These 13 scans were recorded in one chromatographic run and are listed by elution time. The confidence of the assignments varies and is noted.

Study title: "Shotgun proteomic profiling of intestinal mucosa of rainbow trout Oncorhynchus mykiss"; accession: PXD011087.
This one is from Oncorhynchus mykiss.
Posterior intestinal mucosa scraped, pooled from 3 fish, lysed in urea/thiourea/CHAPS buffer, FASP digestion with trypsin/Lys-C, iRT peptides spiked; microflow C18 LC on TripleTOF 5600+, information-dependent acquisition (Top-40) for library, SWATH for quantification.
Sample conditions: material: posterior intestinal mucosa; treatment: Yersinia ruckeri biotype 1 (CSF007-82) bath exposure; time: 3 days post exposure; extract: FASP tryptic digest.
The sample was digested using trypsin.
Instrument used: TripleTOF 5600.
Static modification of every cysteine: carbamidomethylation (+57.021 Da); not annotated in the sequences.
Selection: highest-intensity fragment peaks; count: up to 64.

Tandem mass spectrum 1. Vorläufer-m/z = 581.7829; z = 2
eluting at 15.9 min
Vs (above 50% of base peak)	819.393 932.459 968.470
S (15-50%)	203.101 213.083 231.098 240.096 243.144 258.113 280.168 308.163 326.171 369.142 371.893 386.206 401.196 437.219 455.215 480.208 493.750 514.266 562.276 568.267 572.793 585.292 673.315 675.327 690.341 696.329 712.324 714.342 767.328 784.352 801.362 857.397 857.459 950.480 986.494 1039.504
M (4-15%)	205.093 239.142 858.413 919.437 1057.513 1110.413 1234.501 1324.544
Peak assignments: 562.276 = y5, 690.341 = y6, 819.393 = y7, 932.459 = y8, 231.098 = b2, 858.413 = b7, 986.494 = b8, 493.750 = b8++, 1057.513 = b9, 673.315 = y6-NH3, 801.362 = y7-H2O, 401.196 = y7-H2O++, 326.171 = b3-H2O, 455.215 = b4-H2O, 712.324 = b6-H2O, 968.470 = b8-H2O, 1039.504 = b9-H2O, 203.101 = a2, 386.206 = QEK internal
Ranked matches:
#1 ETIEQEKQAS, probability 99%
Chemical formula: C47H79N13O21
Share of listed intensity explained: 57%
Order taken from the database: E1-T2, E6-K7

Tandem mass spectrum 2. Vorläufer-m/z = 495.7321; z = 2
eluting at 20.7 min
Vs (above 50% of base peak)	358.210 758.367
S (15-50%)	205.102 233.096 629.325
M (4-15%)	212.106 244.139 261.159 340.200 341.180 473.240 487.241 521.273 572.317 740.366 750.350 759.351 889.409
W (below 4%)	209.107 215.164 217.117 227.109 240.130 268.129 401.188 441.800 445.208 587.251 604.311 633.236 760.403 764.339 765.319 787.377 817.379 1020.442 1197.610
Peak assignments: 261.159 = y2, 358.210 = y3, 473.240 = y4, 629.325 = y6, 758.367 = y7, 889.409 = y8, 445.208 = y8++, 233.096 = b2, 340.200 = y3-H2O, 341.180 = y3-NH3, 740.366 = y7-H2O, 205.102 = a2
Ranked matches:
#1 TMEGVDPNK, probability 99%
Chemical formula: C40H67N11O16S
Share of listed intensity explained: 77%
Order taken from the database: G4-V5, N8-K9

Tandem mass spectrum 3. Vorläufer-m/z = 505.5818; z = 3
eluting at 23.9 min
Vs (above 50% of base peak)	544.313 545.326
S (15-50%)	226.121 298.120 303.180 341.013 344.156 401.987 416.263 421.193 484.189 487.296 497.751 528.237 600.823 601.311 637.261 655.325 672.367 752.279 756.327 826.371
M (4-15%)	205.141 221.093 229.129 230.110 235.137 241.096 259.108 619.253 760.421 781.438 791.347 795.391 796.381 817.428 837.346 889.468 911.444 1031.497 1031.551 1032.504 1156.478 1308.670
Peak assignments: 303.180 = y3, 416.263 = y4, 487.296 = y5, 544.313 = y6, 672.367 = y7, 259.108 = b3, 756.327 = b10, 229.129 = y2-NH3, 241.096 = b3-H2O, 298.120 = b4-H2O, 226.121 = GPA internal, 344.156 = AGSQ internal
Ranked matches:
#1 GNSGPAGSAGSQGAIGAR, probability 90%
Chemical formula: C59H99N23O24
Share of listed intensity explained: 36%
Order taken from the database: G1-S3, G4-G10, G16-R18

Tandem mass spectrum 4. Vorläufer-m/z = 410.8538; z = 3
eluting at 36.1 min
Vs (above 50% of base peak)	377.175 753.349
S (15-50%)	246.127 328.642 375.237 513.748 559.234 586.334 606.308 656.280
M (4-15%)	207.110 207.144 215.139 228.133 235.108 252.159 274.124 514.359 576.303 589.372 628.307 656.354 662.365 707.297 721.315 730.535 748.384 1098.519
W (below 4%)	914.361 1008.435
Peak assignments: 377.175 = y3, 656.280 = b6, 328.642 = b6++, 753.349 = b7
Ranked matches:
#1 KMSGHDPTSDR, probability 25%
#2 GFCLPPHCSR, probability 10%

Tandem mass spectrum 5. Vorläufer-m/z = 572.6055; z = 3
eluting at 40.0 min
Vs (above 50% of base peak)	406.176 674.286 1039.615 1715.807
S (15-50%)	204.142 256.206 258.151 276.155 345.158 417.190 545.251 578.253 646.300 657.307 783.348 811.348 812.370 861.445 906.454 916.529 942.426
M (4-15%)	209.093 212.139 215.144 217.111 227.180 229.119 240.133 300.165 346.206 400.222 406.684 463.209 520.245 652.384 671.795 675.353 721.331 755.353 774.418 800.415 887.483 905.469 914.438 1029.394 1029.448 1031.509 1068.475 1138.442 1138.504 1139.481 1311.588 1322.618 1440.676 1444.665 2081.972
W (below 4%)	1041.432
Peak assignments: 276.155 = y2, 675.353 = y5, 774.418 = y6, 905.469 = y7, 417.190 = b3, 545.251 = b4, 674.286 = b5, 811.348 = b6, 406.176 = b6++, 578.253 = b9++, 1440.676 = b11, 646.300 = a5, 1715.807 = precursor, 345.158 = MVN internal
Ranked matches:
#1 RMEQEHMVNWVEK, probability 99%
Chemical formula: C73H114N22O22S2
Share of listed intensity explained: 44%
Order taken from the database: R1-E3, W10-V11, E12-K13

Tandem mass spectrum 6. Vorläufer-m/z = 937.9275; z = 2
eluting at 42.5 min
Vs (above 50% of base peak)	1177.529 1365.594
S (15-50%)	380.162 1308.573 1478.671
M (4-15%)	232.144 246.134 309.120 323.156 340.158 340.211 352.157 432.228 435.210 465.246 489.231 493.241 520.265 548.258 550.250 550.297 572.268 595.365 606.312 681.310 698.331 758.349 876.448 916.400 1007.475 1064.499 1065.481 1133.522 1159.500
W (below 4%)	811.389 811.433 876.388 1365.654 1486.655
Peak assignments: 232.144 = y2, 432.228 = y4, 1007.475 = y10, 1064.499 = y11, 1177.529 = y12, 1308.573 = y13, 1365.594 = y14, 1478.671 = y15, 698.331 = b8, 811.389 = b9, 758.349 = y8-NH3, 1159.500 = y12-H2O, 380.162 = b5-NH3, 493.241 = b6-NH3, 681.310 = b8-NH3
Ranked matches:
#1 GPAGNIGMP[Oxidation]GMTGTQGEAGR, probability 85%
Chemical formula: C74H123N25O28S2
Share of listed intensity explained: 70%
Order taken from the database: G1-N5, M11-G16, E17-A18, G19-R20

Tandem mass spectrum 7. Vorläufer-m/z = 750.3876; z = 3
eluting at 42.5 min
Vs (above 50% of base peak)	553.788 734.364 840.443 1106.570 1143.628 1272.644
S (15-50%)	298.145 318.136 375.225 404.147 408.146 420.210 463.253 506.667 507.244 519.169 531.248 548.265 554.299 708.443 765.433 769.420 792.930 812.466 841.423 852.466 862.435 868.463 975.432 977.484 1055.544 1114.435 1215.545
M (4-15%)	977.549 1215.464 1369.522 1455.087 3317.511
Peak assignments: 420.210 = y4, 548.265 = y5, 734.364 = y7, 862.435 = y8, 1272.644 = y12, 769.420 = b7, 840.443 = b8, 1106.570 = b10, 553.788 = b10++, 531.248 = y5-NH3, 812.466 = a8
Ranked matches:
#1 RLEAELGAHEPAIQSVQDTGK, probability 90%
Chemical formula: C95H157N29O34
Share of listed intensity explained: 44%
Order taken from the database: R1-G7, P11-I13, S15-V16, D18-K21

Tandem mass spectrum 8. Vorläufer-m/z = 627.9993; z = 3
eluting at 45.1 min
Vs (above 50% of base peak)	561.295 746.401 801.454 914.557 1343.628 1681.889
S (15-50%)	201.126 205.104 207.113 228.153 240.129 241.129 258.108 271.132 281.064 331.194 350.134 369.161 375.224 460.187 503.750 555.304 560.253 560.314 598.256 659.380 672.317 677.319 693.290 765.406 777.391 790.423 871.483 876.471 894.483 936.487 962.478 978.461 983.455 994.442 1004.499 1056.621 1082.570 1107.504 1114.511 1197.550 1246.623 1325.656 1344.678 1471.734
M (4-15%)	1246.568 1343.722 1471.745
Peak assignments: 375.224 = y3, 560.314 = y5, 659.380 = y6, 746.401 = y7, 1004.499 = y9, 1246.568 = y12, 1343.628 = y13, 672.317 = y13++, 1471.734 = y14, 1681.889 = y16, 561.295 = y16+++, 201.126 = b2, 1325.656 = y13-H2O, 258.108 = AGE internal
Ranked matches:
#1 LSPLKPNAGEESVANLDK, probability 99%
Chemical formula: C81H136N22O29
Share of listed intensity explained: 41%
Order taken from the database: L1-S2, P3-L4, N7-G9, A14-N15, L16-K18

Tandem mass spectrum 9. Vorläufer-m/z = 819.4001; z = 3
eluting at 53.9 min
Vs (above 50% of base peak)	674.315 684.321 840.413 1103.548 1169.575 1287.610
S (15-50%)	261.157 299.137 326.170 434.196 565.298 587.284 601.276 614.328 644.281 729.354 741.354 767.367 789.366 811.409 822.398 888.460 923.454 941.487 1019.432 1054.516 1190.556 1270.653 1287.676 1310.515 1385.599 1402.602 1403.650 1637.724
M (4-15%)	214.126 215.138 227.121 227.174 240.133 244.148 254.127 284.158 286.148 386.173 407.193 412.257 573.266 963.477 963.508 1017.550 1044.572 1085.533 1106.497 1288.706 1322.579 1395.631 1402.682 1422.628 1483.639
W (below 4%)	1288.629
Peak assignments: 261.157 = y2, 587.284 = y4, 674.315 = y5, 888.460 = y7, 1103.548 = y9, 1190.556 = y10, 1287.610 = y11, 684.321 = b6, 741.354 = b7, 840.413 = b8, 1169.575 = b11, 407.193 = y3-NH3, 1085.533 = y9-H2O, 1385.599 = y12-NH3, 822.398 = b8-H2O, 923.454 = b9-H2O, 215.138 = TI internal, 326.170 = PEV internal
Ranked matches:
#1 DDKPEVGVTIDPSSQTISYYNK, probability 90%
Chemical formula: C107H166N26O40
Share of listed intensity explained: 52%
Order taken from the database: D1-V6, T9-D11, S14-Q15, T16-I17, N21-K22

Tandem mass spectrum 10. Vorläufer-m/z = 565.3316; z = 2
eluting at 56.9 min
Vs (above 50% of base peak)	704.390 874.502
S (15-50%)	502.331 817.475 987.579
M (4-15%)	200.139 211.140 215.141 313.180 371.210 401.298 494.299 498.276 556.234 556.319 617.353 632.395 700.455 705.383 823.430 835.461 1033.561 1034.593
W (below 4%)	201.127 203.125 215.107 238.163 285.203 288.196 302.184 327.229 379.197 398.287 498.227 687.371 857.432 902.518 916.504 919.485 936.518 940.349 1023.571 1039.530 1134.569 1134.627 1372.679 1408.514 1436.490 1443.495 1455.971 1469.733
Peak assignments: 502.331 = y4, 617.353 = y5, 704.390 = y6, 817.475 = y7, 874.502 = y8, 987.579 = y9, 494.299 = y9++, 687.371 = y6-NH3, 556.319 = precursor-H2O++
Ranked matches:
#1 AALGISDTLIR, probability 99%
Chemical formula: C49H88N14O16
Share of listed intensity explained: 64%
Order taken from the database: T8-R11

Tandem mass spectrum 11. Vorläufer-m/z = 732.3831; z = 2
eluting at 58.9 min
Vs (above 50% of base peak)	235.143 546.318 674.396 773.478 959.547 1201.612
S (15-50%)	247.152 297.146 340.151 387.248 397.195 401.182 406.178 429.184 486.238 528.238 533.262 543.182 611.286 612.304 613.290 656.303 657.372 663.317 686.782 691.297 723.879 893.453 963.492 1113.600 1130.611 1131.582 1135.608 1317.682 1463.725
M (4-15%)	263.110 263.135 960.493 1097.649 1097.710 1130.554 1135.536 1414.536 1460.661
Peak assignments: 546.318 = y6, 674.396 = y7, 959.547 = y9, 1130.611 = y11, 1317.682 = b13, 657.372 = y7-NH3, 1113.600 = y11-NH3, 235.143 = a2, 723.879 = precursor-NH3++
Ranked matches:
#1 YVAGNWVQAAGSLK, probability 90%
Chemical formula: C67H102N18O19
Share of listed intensity explained: 32%
Order taken from the database: Y1-A3, G4-N5, W6-V7, A9-L13

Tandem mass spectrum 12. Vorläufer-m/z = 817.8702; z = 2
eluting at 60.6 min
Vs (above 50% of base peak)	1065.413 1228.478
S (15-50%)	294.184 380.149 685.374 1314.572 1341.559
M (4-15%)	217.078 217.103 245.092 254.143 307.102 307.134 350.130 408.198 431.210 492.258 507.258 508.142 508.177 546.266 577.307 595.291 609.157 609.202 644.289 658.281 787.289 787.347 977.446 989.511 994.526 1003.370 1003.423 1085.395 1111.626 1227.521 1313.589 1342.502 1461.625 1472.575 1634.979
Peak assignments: 294.184 = y2, 658.281 = b5, 1065.413 = b8, 1228.478 = b9, 1341.559 = b10
Ranked matches:
#1 [Acetyl]-TNREDEYDYLFK, probability 90%
Chemical formula: C73H103N17O26
Share of listed intensity explained: 42%
Order taken from the database: T1-D5, E6-D8, F11-K12

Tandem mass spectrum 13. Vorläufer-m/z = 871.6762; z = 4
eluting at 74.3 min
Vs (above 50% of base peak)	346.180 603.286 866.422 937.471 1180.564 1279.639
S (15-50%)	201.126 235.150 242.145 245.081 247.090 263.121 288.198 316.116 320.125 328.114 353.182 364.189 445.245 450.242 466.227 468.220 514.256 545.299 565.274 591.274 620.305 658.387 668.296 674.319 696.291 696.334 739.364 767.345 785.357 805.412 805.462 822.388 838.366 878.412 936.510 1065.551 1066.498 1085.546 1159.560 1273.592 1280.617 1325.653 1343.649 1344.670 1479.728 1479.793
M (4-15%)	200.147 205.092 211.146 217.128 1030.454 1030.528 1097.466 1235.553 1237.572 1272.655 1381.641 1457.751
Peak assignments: 466.227 = y4, 603.286 = y5, 674.319 = y6, 1159.560 = y10, 1343.649 = y12, 1066.498 = y20++, 450.242 = b4, 565.274 = b5, 767.345 = b7, 866.422 = b8, 937.471 = b9, 785.357 = y7-NH3, 1325.653 = y12-H2O
Ranked matches:
#1 AQLHDMAVATGGTVFGDEAVGIALEDIQAHDFGK, probability 90%
Chemical formula: C152H235N41O51S
Share of listed intensity explained: 31%
Order taken from the database: A1-H4, M6-A7, T10-V14, F15-I22, A23-L24, E25-Q28, D31-K34